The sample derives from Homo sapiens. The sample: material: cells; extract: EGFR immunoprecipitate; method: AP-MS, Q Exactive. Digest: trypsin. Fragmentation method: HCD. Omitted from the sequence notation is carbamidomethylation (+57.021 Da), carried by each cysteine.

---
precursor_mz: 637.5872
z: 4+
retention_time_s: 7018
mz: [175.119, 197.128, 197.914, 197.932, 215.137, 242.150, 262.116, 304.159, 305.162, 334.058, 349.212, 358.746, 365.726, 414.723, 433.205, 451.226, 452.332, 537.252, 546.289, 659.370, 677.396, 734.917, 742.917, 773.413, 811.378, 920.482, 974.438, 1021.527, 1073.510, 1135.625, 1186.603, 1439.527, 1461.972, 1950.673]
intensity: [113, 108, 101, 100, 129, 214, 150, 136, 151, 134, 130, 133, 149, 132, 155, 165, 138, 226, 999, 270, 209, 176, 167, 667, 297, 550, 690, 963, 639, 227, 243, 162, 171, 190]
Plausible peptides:
1. TEMAHQLYVLQVLTFNLLEER 99%
Monoisotopic mass: 2546.3203 Da | Matched intensity: 71% | Cleavages seen: 12 of 20 | Protein: Engulfment and cell motility protein 2 (ELMO2, Q96JJ3) | Residues: 280-300 | Measured neutral mass: 2546.320 Da
Peak labels: 175.119: y1, 304.159: y2, 433.205: y3, 546.289: y4, 659.370: y5, 773.413: y6, 920.482: y7, 1021.527: y8, 811.378: b7, 974.438: b8, 1073.510: b9, 537.252: b9^2+, 1186.603: b10, 197.128: internal-LT-H2O, 215.137: internal-LT, 242.150: internal-QL, 262.116: internal-FN